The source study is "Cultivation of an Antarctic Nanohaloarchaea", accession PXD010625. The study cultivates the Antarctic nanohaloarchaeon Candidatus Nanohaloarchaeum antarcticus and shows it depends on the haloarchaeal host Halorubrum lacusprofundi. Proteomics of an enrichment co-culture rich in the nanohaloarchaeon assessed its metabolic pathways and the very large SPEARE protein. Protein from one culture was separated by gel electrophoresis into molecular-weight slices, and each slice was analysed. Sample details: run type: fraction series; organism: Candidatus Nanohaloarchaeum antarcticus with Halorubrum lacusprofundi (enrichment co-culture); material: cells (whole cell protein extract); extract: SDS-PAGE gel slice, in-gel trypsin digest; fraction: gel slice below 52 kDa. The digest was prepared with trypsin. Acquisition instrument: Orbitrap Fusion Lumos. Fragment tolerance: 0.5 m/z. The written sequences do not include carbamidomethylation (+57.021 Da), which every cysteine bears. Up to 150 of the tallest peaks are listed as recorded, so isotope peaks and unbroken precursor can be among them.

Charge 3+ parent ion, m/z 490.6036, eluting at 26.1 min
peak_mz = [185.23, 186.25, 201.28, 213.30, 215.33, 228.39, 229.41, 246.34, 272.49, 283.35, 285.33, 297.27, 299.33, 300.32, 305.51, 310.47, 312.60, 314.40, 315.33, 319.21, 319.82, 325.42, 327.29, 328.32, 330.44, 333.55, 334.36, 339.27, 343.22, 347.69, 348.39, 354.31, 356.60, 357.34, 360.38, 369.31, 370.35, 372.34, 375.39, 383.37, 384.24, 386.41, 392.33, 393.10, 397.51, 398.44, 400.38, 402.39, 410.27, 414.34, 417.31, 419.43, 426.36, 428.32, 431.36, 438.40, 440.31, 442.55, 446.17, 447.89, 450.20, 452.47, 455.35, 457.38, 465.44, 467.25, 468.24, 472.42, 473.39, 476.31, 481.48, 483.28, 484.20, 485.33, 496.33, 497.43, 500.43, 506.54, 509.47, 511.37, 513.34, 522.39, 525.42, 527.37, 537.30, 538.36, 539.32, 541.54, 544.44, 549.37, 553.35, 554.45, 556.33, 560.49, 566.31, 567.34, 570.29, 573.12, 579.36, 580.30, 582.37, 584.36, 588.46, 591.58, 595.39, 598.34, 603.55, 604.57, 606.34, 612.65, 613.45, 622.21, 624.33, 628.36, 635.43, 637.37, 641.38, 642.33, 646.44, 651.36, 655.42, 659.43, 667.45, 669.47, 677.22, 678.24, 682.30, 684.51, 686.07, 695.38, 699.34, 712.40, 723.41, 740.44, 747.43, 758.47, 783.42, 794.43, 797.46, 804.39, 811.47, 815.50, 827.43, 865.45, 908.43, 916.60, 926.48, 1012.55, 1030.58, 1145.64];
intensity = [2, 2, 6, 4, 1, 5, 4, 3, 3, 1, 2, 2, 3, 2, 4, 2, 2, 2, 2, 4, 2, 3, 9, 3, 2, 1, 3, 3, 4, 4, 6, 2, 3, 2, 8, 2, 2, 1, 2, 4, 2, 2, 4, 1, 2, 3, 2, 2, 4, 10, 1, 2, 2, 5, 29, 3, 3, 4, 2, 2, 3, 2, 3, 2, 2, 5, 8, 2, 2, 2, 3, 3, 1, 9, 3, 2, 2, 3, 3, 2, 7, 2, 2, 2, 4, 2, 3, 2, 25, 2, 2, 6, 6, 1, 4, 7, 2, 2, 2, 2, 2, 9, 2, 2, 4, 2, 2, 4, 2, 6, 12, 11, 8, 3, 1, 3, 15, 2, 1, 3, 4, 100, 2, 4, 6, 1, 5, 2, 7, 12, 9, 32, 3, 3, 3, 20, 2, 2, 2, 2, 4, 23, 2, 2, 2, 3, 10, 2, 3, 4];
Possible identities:
* VKPDNTGVDLANVK | 0.99
Modifications: none
Molecular formula: C63H108N18O22
Calculated monoisotopic mass: 1468.7886 Da
Backbone bonds with an ion: 11 of 13
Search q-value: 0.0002
Neutral mass: 1468.789 Da
Stretches of unproven order: V1-K2, V13-K14
Labelled peaks:
ion	m/z
y6	659.43
b7	712.40
y4	431.36
y5	544.44
y8	815.50
y7	758.47
y6-H2O	641.38
b7-NH3	695.38
y12(2+)	622.21
y4-NH3	414.34
b9	926.48
y3	360.38
b8	811.47
b5-NH3	537.30
y11	1145.64
b6	655.42
y10	1030.58
y2	246.34
y9	916.60
b6-H2O	637.37
b4	440.31
y6-H2O M+1	642.33
b5-NH3 M+1	538.36